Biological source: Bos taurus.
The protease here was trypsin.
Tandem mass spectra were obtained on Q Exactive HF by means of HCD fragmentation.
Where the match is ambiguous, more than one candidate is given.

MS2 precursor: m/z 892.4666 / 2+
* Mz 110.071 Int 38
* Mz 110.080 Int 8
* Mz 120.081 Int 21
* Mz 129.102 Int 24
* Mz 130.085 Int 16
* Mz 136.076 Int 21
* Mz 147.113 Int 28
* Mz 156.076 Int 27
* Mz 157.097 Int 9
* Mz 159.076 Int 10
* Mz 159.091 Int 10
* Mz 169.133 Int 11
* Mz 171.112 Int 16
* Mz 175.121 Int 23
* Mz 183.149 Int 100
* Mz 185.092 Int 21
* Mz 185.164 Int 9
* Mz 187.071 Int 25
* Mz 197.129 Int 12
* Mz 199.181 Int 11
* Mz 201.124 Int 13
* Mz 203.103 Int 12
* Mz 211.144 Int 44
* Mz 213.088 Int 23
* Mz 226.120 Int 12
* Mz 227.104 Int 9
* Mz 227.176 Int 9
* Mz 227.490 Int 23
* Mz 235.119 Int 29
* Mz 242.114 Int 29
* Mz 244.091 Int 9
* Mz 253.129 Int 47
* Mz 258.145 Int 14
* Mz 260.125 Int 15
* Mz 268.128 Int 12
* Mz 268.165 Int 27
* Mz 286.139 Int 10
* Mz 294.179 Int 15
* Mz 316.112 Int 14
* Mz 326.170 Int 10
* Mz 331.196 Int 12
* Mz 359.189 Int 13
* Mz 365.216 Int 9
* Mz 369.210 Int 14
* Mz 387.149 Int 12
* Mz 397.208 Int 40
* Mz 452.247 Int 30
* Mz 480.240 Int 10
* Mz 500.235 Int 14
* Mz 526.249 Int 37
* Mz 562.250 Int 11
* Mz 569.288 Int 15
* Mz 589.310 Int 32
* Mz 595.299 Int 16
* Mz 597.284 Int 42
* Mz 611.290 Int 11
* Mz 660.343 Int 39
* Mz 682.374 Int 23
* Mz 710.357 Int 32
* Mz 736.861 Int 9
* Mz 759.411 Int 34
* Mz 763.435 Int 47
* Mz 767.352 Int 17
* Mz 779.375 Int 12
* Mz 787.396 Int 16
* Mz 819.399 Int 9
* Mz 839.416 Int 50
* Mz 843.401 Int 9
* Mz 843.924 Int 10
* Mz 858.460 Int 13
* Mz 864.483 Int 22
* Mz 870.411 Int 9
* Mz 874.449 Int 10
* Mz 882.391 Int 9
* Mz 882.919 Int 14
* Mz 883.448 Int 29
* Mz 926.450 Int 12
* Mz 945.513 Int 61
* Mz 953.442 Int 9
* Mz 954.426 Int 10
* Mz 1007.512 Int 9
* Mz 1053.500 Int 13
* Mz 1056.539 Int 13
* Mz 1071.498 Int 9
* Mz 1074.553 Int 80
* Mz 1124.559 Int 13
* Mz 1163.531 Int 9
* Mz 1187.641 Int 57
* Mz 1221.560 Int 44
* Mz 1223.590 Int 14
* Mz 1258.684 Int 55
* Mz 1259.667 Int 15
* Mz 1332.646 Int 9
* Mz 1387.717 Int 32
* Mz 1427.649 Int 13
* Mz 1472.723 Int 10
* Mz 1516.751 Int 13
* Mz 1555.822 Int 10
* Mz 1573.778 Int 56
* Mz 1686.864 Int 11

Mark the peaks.
147.113 [y1] | 294.179 [y2] | 365.216 [y3] | 452.247 [y4] | 589.310 [y5] | 660.343 [y6] | 759.411 [y7] | 945.513 [y9] | 1074.553 [y10] | 1187.641 [y11] | 1258.684 [y12] | 1387.717 [y13] | 1516.751 [y14] | 1573.778 [y15] | 787.396 [y15++] | 1686.864 [y16] | 843.924 [y16++] | 211.144 [b2] | 268.165 [b3] | 397.208 [b4] | 526.249 [b5] | 597.284 [b6] | 839.416 [b8] | 926.450 [b9] | 710.357 [b14++] | 819.399 [b16++] | 129.102 [y1-H2O] | 130.085 [y1-NH3] | 1056.539 [y10-H2O] | 1007.512 [b10-H2O] | 1472.723 [b15-H2O] | 736.861 [b15-H2O++] | 183.149 [a2] | 369.210 [a4] | 569.288 [a6] | 883.448 [p-H2O++] | 159.076 [internal-SA] | 171.112 [internal-LG] | 187.071 [internal-GE] | 316.112 [internal-GEE] | 387.149 [internal-GEEA] | 110.071 [imm(H)] | 120.081 [imm(F)]

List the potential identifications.
PLGEEALESVVAHSAFK
Assignment confidence: very high

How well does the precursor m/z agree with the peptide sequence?
Referenced to the computed m/z of 892.4649, the error is +1.9 ppm.

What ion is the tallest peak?
The ion observed at m/z 183.149 is a2. It represents the first 2 residues (PL), charge 1+, minus CO.

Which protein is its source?
Sulfotransferase (SULT2B1, A1A4N6), residues 230 to 246.

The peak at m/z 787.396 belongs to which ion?
The ion observed at m/z 787.396 is y15++. It represents the last 15 residues (GEEALESVVAHSAFK), charge 2+.